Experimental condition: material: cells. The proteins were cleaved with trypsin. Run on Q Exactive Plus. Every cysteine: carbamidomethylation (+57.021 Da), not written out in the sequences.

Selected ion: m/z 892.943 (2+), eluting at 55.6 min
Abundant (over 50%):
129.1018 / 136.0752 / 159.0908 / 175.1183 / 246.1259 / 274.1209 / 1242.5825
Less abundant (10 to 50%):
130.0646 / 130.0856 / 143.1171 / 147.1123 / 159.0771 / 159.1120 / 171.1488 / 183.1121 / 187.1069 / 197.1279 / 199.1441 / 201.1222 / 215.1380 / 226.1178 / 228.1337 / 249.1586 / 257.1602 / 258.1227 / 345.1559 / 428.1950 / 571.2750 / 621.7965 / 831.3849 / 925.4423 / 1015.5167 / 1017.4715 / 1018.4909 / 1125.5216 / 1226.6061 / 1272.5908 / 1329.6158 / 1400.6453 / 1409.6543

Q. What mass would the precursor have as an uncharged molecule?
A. That works out to 1783.871 Da: (m/z − 1.00728) × 2.

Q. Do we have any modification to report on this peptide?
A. No, nothing to report.

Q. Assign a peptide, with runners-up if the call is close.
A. VVWASPQWAENNIDR
Probability: 99%

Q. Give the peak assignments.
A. 159.0908 -> imm. W, 175.1183 -> y1, 1242.5825 -> y10, 345.1559 -> int(WAS), 831.3849 -> y7, 1017.4715 -> y8, 1329.6158 -> y11, 171.1488 -> a2, 621.7965 -> y10++, 1400.6453 -> y12, 199.1441 -> b2